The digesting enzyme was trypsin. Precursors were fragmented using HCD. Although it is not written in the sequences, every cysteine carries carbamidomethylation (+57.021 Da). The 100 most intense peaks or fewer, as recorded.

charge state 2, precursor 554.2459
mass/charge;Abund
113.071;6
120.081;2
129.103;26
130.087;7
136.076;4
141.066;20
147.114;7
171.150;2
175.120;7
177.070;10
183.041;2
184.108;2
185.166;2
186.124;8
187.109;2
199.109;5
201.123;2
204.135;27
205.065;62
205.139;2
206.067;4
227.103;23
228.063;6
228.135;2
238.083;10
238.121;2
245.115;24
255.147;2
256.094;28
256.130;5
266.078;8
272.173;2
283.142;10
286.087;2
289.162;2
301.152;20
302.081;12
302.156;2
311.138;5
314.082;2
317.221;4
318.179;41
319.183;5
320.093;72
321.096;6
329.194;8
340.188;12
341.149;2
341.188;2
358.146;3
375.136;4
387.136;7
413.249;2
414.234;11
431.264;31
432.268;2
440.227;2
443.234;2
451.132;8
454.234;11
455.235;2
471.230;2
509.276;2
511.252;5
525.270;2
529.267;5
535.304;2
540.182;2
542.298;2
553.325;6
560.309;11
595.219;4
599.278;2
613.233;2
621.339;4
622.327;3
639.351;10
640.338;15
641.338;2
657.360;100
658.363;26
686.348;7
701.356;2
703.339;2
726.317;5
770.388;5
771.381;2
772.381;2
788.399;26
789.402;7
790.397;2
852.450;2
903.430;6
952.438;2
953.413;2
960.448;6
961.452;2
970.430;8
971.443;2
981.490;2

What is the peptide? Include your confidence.
M[+15.9949]GDMPEINGK [very strong, 99%]

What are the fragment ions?
657.360 = y6+; 320.093 = b3+; 205.065 = b2+; 318.179 = y3+; 431.264 = y4+; 256.094 = b3-CH4SO+; 204.135 = y2+; 129.103 = y1-H2O+; 788.399 = y7+; 658.363 = y6+ isotope; 227.103 = int(PE); 141.066 = b2-CH4SO+; 301.152 = y3-NH3+; 640.338 = y6-NH3+; 302.081 = b3-H2O+; 340.188 = int(PEI); 560.309 = y5+; 414.234 = y4-NH3+; 454.234 = int(PEIN); 177.070 = a2+; 639.351 = y6-H2O+; 186.124 = y2-H2O+; 451.132 = b4+; 387.136 = b4-CH4SO+; 147.114 = y1+; 130.087 = y1-NH3+; 789.402 = y7+ isotope; 321.096 = b3+ isotope; 903.430 = y8+; 960.448 = y9+; 199.109 = int(PE-CO); 511.252 = int(PEING); 770.388 = y7-H2O+; 319.183 = y3+ isotope; 726.317 = b7-CH4SO+; 206.067 = b2+ isotope; 358.146 = int(MPE); 641.338 = y6-NH3+ isotope; 413.249 = y4-H2O+; 542.298 = y5-H2O+; 205.139 = y2+ isotope; 771.381 = y7-NH3+; 341.188 = int(PEI) isotope; 187.109 = y2-NH3+; 432.268 = y4+ isotope; 455.235 = int(PEIN) isotope; 961.452 = y9+ isotope; 772.381 = y7-NH3+ isotope; 302.156 = y3-NH3+ isotope; 471.230 = int(MPEI); 228.135 = int(IN); 613.233 = b6-CH4SO+

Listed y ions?
y1, y2, y3, y4, y5, y6, y7, y8 and y9.